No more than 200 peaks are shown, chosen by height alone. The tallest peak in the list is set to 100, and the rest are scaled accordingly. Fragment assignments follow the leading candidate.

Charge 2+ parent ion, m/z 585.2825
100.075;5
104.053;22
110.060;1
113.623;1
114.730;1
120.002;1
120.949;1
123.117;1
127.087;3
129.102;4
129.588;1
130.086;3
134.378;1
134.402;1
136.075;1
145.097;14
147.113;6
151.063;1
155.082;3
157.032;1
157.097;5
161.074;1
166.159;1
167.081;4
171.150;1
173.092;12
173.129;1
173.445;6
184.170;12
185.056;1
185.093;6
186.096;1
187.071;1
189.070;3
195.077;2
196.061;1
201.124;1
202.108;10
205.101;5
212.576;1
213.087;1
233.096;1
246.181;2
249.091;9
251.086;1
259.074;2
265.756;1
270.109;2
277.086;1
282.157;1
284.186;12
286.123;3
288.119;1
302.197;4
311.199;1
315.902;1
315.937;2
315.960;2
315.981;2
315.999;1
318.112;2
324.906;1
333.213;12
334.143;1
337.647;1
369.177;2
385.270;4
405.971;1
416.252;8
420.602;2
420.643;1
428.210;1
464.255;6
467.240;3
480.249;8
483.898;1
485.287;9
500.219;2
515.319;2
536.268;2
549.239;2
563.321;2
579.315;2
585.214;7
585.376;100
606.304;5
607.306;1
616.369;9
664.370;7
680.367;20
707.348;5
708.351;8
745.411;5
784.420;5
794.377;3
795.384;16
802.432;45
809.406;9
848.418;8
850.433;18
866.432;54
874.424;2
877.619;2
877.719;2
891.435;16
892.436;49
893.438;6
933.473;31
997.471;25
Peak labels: 104.053 -> imm. M | 129.102 -> y1-H2O | 130.086 -> y1-NH3 | 145.097 -> a2 | 147.113 -> y1 | 155.082 -> b2-H2O | 173.092 -> b2 | 246.181 -> y2 | 270.109 -> internal GET-H2O | 286.123 -> b3-H2O | 288.119 -> internal GET | 318.112 -> internal MGE | 333.213 -> y3 | 334.143 -> internal VM(ox)S | 416.252 -> y4-CH4SO | 480.249 -> y4 | 515.319 -> y5-CH4SO | 579.315 -> y5 | 616.369 -> y6-CH4SO | 680.367 -> y6 | 745.411 -> y7-CH4SO | 802.432 -> y8-CH4SO | 809.406 -> y7 | 848.418 -> y8-H2O | 866.432 -> y8 | 933.473 -> y9-CH4SO | 997.471 -> y9
Likeliest peptide: ATMGETVM(ox)SVK
Est. probability: 0.99
Mods: oxidation on M8
Theoretical neutral mass: 1168.5468 Da
Precursor mass error: +3.1 ppm
Explained intensity: 43%
Bond coverage: 9 of 10
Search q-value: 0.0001
Source protein: tRNA selenocysteine 1-associated protein 1 (TRNAU1AP, Q9NX07)

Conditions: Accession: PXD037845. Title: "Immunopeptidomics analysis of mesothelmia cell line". Organism: Homo sapiens. Digestion: none; peptides measured without protease treatment. Acquisition instrument: Orbitrap Fusion.